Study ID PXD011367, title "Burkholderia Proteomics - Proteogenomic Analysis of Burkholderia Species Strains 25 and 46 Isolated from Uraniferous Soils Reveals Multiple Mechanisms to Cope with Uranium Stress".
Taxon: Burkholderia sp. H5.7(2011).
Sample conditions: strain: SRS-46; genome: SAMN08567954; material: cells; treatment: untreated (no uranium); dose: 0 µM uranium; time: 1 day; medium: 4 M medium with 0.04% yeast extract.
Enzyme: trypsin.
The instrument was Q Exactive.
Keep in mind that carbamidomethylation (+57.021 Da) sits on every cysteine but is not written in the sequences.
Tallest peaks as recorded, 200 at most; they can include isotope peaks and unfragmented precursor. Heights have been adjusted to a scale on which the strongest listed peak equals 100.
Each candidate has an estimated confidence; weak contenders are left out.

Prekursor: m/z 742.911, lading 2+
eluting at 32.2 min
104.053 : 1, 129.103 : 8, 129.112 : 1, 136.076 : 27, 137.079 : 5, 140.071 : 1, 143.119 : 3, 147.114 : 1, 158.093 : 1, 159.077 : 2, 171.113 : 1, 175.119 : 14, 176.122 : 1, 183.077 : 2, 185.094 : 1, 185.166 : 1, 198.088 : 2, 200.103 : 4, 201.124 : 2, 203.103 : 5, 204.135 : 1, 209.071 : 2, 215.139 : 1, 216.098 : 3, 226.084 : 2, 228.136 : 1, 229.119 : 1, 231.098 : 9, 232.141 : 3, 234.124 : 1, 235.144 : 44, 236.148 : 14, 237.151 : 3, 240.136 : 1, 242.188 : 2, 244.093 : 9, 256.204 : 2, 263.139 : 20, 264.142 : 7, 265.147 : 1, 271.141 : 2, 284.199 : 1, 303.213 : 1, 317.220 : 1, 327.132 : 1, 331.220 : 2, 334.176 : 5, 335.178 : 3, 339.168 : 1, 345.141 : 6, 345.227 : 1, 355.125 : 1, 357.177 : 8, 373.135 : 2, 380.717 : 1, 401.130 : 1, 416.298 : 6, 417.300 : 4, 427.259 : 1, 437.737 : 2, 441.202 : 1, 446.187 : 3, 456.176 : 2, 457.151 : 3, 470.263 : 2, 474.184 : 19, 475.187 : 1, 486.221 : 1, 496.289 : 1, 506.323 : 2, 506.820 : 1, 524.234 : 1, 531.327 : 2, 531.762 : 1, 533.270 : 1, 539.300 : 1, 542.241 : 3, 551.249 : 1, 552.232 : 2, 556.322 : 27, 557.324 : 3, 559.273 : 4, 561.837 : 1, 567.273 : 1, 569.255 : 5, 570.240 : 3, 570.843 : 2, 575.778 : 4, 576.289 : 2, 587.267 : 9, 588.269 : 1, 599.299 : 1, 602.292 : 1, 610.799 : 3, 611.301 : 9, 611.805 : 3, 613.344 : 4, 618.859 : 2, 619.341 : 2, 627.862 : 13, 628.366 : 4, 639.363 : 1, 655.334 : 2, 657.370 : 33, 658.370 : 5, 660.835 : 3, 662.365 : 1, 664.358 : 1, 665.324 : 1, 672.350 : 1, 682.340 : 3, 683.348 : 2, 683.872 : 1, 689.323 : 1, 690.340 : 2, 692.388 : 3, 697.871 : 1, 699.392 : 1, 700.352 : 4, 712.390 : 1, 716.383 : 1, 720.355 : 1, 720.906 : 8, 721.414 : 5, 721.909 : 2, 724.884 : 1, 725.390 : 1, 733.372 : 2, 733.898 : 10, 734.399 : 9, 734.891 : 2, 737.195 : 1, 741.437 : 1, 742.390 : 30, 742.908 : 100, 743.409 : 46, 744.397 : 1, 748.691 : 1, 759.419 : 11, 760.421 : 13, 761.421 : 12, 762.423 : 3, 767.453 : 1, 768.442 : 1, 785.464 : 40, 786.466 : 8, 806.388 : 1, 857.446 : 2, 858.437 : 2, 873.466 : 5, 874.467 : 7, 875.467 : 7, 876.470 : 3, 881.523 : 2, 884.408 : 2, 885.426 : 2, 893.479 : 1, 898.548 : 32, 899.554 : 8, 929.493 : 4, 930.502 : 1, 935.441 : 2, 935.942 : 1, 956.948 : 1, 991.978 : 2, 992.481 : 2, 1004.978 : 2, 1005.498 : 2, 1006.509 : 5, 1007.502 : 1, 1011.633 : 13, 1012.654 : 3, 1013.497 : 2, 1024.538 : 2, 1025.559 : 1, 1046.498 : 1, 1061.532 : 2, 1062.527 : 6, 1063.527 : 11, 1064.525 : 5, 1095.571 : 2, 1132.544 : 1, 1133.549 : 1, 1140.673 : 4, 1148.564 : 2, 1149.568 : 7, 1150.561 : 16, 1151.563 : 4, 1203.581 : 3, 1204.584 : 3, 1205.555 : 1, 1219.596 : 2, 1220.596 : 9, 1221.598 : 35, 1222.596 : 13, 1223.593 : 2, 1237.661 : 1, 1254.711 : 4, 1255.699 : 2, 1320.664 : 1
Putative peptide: TENELLKTPNLGR
Reliability: 99%
Mods: none | Elemental formula: C63H109N19O22 | Theoretical neutral mass: 1483.7995 Da | Cleavages seen: 11 of 12
Explained peaks: y1+ (175.119) | y2+ (232.141) | y3+ (345.227) | y5+ (556.322) | y6+ (657.370) | y7+ (785.464) | y8+ (898.548) | y9+ (1011.633) | y9++ (506.323) | y10+ (1140.673) | y10++ (570.843) | y11+ (1254.711) | y11++ (627.862) | y12++ (692.388) | b2+ (231.098) | b3+ (345.141) | b4+ (474.184) | b5+ (587.267) | b6+ (700.352) | b8+ (929.493) | y1-NH3+ (158.093) | y5-NH3+ (539.300) | y6-H2O+ (639.363) | y7-H2O+ (767.453) | y7-NH3+ (768.442) | y8-NH3+ (881.523) | y10-H2O++ (561.837) | y11-H2O++ (618.859) | y12-NH3++ (683.872) | b3-H2O+ (327.132) | b4-H2O+ (456.176) | b5-H2O+ (569.255) | b5-NH3+ (570.240) | b6-H2O+ (682.340) | a2+ (203.103) | a4+ (446.187) | a5+ (559.273) | precursor-H2O++ (733.898) | precursor++ (742.908) | internal-LG-CO (143.119) | internal-LG (171.113) | internal-EN-CO (216.098) | internal-EN-H2O (226.084) | internal-NL (228.136) | internal-LK (242.188) | internal-EN (244.093) | internal-NEL-H2O (339.168) | internal-ENE-H2O (355.125) | internal-NEL (357.177) | internal-ENE (373.135) | internal-NELL (470.263) | internal-ENEL (486.221) | Imm-R (129.112) | y1+ 13C (176.122) | b4+ 13C (475.187) | y9++ 13C (506.820) | y5+ 13C (557.324) | b5+ 13C (588.269) | y11++ 13C (628.366) | y6+ 13C (658.370) | b6-H2O+ 13C (683.348) | precursor-H2O++ 13C (734.399) | precursor++ 13C (743.409) | y7+ 13C (786.466) | y8+ 13C (899.554) | b8+ 13C (930.502)
Further peaks fit a co-eluting peptide: YVASGMNPMDLKR (2+, m/z 741.37): b2+ (263.139) | y2+ (303.213) | b3+ (334.176) | y3+ (416.298) | y4+ (531.327) | y5+ (662.365) | y6+ (759.419) | y7+ (873.466) | y9+ (1061.532) | y10+ (1148.564) | y11+ (1219.596)